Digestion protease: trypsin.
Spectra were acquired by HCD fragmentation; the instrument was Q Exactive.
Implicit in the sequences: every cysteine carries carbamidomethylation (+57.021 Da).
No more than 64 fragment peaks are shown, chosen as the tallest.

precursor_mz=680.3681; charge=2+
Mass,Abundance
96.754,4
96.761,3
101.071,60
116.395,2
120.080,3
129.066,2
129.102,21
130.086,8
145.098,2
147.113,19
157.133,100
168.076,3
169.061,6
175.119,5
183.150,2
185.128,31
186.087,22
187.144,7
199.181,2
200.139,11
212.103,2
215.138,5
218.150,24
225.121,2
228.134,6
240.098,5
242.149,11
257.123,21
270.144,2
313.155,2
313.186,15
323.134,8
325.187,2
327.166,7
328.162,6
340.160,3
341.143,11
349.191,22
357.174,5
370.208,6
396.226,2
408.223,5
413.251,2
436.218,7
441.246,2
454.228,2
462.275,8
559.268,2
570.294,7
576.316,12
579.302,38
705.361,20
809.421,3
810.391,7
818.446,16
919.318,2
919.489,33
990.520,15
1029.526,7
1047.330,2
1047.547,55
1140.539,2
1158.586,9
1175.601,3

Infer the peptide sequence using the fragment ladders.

The precursor at m/z 680.3681 with charge 2+ has a neutral mass of 1358.722 Da.

y series (read from the C-terminus; start 19.018, water plus a proton):
y1 147.113: +128.095 = K
y2 218.150: +71.037 = A
y3 349.191: +131.041 = M
y4 462.275: +113.084 = L/I
y5 576.316: +114.041 = N
y6 705.361: +129.045 = E
y7 818.446: +113.085 = L/I
y8 919.489: +101.043 = T
y9 990.520: +71.031 = A
y10 1047.547: +57.027 = G
y11 1175.601: +128.054 = Q
From the final y ion to the full peptide (MH+): 184.13 = perhaps A + L/I (order unknown)

b ions in order from the N-terminus, measured from a proton (1.007):
b2 185.128: +184.121 = perhaps A + L/I (order unknown)
b3 313.186: +128.058 = Q
b4 370.208: +57.022 = G
b5 441.246: +71.038 = A

Sequence with mass gaps: {184.121}QGATLENLMAK. Mass does not tell L from I, so L stands for either.

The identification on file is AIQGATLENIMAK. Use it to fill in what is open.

- AI: calculated 184.121, observed 184.121
Peptide mass: 1358.723 Da (calculated).

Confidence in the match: near certain
Peak annotations: 101.07 = Q immonium | 129.07 = internal GA | 129.10 = y1-H2O | 130.09 = y1-NH3 | 147.11 = y1 | 157.13 = a2 | 185.13 = b2 | 186.09 = internal QG | 187.14 = internal TL-CO | 200.14 = y2-H2O | 215.14 = internal TL | 218.15 = y2 | 228.13 = internal NI | 242.15 = internal IQ | 257.12 = internal QGA | 313.19 = b3 | 349.19 = y3 | 357.17 = internal LEN | 370.21 = b4 | 413.25 = a5 | 441.25 = b5 | 462.28 = y4 | 576.32 = y5 | 579.30 = y11-H2O++ | 705.36 = y6 | 818.45 = y7 | 919.49 = y8 | 990.52 = y9 | 1029.53 = y10-H2O | 1047.55 = y10 | 1158.59 = y11-NH3 | 1175.60 = y11